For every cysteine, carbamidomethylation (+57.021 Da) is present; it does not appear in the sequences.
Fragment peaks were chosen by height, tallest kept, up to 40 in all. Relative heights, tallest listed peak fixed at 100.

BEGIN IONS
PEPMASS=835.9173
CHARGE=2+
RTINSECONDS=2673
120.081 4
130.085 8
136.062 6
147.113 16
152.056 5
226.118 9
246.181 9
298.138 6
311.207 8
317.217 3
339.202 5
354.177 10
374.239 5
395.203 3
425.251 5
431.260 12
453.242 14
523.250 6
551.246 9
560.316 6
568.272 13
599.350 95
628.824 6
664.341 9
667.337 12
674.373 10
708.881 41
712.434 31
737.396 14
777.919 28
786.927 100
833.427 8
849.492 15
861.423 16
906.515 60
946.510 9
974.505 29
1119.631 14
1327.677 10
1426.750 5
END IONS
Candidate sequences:
  VGS[Phospho]LDNVGHLPAGGAVK: 99%
Elemental formula: C69H116N21O25P
Calculated monoisotopic mass: 1669.8189 Da
Mass error: +0.7 ppm
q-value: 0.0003
Protein's organism: Homo sapiens
Order taken from the database: V1-S3, L4-D5, N6-V7, P11-A12
Peak annotations:
147.113: y1+
246.181: y2+
317.217: y3+
374.239: y4+
431.260: y5+
599.350: y7+
712.434: y8+
849.492: y9+
425.251: y9++
906.515: y10+
1119.631: y12+
560.316: y12++
674.373: y14++
130.085: y1-NH3+
708.881: y15-H3PO4++
737.396: y16-H3PO4++
226.118: b3-H3PO4+
339.202: b4-H3PO4+
568.272: b6-H3PO4+
667.337: b7-H3PO4+
861.423: b9-H3PO4+
974.505: b10-H3PO4+
628.824: b14-H3PO4++
1327.677: b15-H3PO4+
664.341: b15-H3PO4++
1426.750: b16-H3PO4+
786.927: precursor-H3PO4++
354.177: internal PAGGA
453.242: internal PAGGAV

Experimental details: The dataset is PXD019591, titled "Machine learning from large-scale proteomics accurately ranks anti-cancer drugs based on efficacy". This sample is of Homo sapiens origin. Recorded for this sample: material: cancer cell line. The enzyme used for digestion was trypsin. Acquisition instrument: Q Exactive Plus.